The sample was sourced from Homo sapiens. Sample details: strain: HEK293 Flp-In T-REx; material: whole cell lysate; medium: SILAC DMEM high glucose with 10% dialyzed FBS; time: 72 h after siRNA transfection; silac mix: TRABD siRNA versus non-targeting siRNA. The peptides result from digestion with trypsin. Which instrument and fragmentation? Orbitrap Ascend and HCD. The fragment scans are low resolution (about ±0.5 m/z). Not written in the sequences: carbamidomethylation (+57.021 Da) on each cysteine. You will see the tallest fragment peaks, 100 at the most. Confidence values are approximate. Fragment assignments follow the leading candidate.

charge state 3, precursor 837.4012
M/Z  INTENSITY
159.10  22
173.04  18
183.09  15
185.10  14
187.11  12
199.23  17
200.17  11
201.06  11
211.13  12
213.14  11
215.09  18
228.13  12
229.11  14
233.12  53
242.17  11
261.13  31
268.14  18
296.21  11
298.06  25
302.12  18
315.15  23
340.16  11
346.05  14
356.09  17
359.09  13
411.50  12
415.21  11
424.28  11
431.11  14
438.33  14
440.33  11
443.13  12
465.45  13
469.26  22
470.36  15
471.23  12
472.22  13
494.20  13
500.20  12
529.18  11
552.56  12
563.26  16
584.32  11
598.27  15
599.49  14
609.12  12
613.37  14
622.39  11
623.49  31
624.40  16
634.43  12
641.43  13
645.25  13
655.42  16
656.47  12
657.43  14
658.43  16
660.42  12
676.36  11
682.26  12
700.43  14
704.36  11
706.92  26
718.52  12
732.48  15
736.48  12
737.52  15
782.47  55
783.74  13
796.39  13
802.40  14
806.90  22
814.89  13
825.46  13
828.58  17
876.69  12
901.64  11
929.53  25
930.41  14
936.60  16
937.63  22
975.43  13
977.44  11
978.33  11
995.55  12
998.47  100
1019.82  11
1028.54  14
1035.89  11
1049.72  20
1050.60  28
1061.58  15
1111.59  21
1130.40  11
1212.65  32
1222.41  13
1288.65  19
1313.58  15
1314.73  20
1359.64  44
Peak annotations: 185.10 = y1 +R(+10), 469.26 = y4 +NGL, 598.27 = y5 +E, 782.47 = y7 +PS, 929.53 = y8 +F, 1028.54 = y9 +V, 1288.65 = y11 +PY, 302.12 = b2 +WD, 415.21 = b3 +L, 660.42 = b11++, 494.20 = b4-H2O, 159.10 = Imm-W, 930.41 = y8 isotope
Best match: WDLPLSDMYTPYVFPSENGLR(+10), 0.90
Mods: a heavy SILAC label on R21 | Molecular formula: C110[13C]6H166N22[15N]4O34S | Bonds covered: 10 of 20 | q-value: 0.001 | From protein: Beta-galactosidase (lacZ, P00722) | Position in protein: 919-939 | Neutral mass: 2509.182 Da | Order taken from the database: W1-D2, P4-T10, P15-S16, N18-L20